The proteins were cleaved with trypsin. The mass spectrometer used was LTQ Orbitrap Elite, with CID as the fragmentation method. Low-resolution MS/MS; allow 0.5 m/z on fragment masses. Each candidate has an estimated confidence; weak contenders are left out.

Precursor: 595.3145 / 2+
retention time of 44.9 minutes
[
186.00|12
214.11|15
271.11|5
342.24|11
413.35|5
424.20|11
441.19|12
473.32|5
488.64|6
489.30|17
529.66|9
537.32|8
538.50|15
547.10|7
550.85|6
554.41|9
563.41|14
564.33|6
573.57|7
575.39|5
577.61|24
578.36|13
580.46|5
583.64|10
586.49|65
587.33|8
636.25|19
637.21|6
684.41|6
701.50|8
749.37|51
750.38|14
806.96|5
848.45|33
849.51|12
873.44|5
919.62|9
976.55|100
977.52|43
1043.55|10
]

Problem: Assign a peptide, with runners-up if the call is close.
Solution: NVGAVLM[+15.9949]GDGLK
Confidence: 99%

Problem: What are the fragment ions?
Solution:
- 214.11: b2
- 271.11: b3
- 342.24: b4
- 413.35: a5
- 424.20: b5-NH3
- 441.19: b5
- 488.64: y10^2+
- 489.30: y5
- 537.32: b6-NH3
- 538.50: y11^2+
- 554.41: b6
- 586.49: p-H2O^2+
- 636.25: y6
- 637.21: y6 isotope
- 684.41: b7-NH3
- 701.50: b7
- 749.37: y7
- 750.38: y7 isotope
- 848.45: y8
- 849.51: y8 isotope
- 873.44: b9
- 919.62: y9
- 976.55: y10
- 977.52: y10 isotope
- 1043.55: b11

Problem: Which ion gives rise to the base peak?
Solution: m/z 976.55 is labelled y10, which refers to the last 10 residues (GAVLMGDGLK), charge 1+.

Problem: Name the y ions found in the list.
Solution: y5, y6, y7, y8, y9, y10 and y11.